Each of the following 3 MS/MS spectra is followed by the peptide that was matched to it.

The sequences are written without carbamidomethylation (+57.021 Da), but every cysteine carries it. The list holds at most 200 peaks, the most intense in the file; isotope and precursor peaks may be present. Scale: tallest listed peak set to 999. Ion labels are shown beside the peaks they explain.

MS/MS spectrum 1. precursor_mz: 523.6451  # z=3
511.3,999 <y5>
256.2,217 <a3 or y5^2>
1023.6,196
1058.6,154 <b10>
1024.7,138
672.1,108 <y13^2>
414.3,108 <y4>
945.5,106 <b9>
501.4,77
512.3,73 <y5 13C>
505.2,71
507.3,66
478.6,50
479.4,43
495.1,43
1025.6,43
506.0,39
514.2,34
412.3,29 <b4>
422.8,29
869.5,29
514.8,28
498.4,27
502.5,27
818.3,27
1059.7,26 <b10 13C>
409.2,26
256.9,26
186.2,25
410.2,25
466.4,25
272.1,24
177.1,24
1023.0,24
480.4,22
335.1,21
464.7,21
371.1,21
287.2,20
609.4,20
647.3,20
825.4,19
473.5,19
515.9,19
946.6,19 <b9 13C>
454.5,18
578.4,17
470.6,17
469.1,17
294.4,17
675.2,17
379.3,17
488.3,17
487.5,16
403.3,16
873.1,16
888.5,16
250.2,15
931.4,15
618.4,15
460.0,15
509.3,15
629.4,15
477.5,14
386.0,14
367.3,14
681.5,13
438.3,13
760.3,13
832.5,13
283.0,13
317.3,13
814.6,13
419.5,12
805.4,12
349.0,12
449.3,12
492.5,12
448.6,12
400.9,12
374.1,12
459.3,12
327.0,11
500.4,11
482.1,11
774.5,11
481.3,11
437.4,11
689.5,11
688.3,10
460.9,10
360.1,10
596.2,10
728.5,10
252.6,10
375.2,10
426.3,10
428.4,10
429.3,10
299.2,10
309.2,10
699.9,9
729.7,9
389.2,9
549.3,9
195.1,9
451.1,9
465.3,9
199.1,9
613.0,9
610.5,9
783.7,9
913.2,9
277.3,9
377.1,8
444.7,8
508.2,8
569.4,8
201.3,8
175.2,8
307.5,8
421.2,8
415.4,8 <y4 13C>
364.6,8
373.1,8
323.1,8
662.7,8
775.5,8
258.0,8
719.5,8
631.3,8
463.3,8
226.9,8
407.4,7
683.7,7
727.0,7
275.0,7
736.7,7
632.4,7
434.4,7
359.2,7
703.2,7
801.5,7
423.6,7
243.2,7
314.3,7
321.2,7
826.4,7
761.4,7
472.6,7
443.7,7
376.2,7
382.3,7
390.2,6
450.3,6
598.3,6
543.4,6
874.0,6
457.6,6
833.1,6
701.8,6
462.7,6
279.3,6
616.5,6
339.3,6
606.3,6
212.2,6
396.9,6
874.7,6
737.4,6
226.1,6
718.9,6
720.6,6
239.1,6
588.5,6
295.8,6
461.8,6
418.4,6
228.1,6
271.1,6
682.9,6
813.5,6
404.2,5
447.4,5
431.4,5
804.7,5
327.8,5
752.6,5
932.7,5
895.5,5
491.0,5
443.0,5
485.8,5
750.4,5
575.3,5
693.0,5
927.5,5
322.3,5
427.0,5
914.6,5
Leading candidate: LLGKFELSGIPPAAR
Assignment confidence: confident
Calculated monoisotopic mass: 1567.9086 Da
Backbone bonds with an ion: 5 of 14
Precursor neutral mass: 1567.913 Da

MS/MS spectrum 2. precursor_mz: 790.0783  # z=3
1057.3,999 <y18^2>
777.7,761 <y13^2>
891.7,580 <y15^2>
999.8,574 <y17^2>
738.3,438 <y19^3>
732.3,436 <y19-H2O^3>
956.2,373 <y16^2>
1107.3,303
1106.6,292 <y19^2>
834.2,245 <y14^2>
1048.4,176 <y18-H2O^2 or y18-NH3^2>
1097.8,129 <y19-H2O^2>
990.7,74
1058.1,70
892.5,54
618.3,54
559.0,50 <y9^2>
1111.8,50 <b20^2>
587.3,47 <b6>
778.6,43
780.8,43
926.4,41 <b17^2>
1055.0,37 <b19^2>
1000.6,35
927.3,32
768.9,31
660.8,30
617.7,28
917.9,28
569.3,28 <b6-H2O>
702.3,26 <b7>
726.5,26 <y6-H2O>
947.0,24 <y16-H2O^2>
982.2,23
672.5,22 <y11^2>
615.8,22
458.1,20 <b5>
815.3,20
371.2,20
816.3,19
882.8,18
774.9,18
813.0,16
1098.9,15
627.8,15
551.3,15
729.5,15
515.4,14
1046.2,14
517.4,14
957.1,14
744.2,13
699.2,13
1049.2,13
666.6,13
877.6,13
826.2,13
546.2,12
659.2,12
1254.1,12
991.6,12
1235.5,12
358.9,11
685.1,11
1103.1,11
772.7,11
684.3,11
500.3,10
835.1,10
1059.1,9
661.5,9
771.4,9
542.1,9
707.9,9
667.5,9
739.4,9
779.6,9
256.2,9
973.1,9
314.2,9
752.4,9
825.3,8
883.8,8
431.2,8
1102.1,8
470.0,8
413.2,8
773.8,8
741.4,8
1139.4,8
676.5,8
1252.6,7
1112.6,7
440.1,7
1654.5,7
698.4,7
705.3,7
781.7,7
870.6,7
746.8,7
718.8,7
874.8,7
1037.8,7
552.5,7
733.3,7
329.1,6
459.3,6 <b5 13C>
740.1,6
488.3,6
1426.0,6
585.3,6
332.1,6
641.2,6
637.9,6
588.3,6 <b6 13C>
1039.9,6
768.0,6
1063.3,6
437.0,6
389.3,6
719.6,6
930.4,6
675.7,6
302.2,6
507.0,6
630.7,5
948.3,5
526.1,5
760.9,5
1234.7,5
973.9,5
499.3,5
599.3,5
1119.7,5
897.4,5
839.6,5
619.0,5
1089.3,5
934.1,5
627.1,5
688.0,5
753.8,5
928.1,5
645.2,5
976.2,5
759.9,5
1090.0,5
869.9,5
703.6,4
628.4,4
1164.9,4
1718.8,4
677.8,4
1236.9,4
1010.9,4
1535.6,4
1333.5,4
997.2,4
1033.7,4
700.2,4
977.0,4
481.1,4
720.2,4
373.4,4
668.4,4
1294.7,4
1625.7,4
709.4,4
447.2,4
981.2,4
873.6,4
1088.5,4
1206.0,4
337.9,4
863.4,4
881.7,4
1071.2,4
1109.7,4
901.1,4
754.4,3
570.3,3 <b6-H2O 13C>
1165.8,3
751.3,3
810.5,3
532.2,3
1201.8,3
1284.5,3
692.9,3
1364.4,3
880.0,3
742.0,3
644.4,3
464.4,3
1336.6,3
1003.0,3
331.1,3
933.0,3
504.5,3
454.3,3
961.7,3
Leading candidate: GVVDSEDLPLNISRENLQQNK
Assignment confidence: confident
Calculated monoisotopic mass: 2367.2030 Da
Backbone bonds with an ion: 12 of 20
Precursor neutral mass: 2367.213 Da

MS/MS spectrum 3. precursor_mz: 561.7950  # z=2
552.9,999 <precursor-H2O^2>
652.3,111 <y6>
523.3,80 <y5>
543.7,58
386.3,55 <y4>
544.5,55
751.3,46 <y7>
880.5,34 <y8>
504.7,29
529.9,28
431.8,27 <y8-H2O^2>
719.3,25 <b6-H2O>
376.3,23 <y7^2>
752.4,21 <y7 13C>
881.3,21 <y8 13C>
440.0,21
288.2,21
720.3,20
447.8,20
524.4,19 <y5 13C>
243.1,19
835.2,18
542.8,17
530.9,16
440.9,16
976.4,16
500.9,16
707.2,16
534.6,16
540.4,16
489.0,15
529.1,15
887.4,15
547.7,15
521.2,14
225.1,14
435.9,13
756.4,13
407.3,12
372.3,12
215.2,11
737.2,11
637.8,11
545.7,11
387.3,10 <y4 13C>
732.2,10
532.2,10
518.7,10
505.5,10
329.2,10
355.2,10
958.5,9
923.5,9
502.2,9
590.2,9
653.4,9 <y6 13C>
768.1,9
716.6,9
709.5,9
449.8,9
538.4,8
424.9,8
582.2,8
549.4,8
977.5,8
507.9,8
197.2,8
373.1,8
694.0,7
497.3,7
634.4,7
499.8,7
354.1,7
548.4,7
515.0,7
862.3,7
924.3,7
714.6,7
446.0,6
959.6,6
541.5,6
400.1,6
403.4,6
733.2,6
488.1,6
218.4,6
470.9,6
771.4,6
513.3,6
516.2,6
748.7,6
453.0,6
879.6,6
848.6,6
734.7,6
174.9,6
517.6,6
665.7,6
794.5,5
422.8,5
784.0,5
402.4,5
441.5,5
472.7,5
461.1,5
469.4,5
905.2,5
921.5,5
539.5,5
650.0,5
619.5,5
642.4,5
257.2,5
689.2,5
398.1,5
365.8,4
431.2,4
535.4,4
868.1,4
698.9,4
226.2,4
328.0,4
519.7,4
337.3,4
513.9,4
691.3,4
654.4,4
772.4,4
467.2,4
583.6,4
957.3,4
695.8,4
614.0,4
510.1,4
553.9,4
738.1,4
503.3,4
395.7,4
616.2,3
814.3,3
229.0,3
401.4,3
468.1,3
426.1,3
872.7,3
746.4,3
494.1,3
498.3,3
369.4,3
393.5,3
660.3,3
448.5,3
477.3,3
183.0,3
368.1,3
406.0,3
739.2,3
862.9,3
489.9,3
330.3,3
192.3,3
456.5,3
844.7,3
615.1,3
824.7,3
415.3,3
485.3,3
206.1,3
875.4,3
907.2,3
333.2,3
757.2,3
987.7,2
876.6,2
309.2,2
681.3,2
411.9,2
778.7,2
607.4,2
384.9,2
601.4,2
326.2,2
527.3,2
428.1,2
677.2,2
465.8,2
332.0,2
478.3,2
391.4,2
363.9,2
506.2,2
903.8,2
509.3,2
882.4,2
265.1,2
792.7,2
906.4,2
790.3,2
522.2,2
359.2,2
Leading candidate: ELEVEHPAAK
Assignment confidence: confident
Calculated monoisotopic mass: 1121.5717 Da
Backbone bonds with an ion: 5 of 9
Precursor neutral mass: 1121.575 Da

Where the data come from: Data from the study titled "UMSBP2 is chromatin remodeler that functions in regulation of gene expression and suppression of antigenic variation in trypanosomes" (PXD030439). Species: Trypanosoma brucei. Peptides were produced with trypsin as the protease. The mass spectrometer used was LTQ Orbitrap, with CID as the fragmentation method. MS2 resolution: low (0.5 m/z tolerance).